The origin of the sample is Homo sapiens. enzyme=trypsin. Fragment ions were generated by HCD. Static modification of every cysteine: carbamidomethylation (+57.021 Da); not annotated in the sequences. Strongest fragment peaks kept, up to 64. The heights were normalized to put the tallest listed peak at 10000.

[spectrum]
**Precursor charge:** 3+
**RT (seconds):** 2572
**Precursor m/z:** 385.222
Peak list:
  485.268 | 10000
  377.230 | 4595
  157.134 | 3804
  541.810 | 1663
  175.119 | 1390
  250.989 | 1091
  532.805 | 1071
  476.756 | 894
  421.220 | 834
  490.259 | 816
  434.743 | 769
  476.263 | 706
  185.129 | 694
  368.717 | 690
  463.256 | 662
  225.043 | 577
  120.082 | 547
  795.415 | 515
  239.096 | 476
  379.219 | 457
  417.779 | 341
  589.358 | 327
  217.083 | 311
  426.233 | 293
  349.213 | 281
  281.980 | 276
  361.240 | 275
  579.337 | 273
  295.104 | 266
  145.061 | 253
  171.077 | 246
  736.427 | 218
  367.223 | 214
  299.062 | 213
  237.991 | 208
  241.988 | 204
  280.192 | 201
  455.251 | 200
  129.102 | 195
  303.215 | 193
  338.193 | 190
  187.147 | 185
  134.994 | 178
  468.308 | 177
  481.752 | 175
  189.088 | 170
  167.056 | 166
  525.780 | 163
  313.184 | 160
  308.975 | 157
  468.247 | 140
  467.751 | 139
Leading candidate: ALTDFFRKR [0.99]
Modified residues: none | Chemical formula: C53H84N16O13 | Calculated mass: 1152.6404 Da | Matched intensity: 73% | Organism: Homo sapiens
Assigned peaks: 120.082 [immonium F], 157.134 [a2], 175.119 [y1], 185.129 [b2], 189.088 [TD-CO internal], 217.083 [TD internal], 303.215 [y2], 368.717 [y5-NH3++], 377.230 [y5++], 379.219 [precursor-H2O+++], 426.233 [y6-NH3++], 434.743 [y6++], 476.263 [y7-H2O++], 476.756 [y7-NH3++], 485.268 [y7++], 532.805 [y8-H2O++], 541.810 [y8++], 589.358 [y4-NH3], 736.427 [y5-NH3]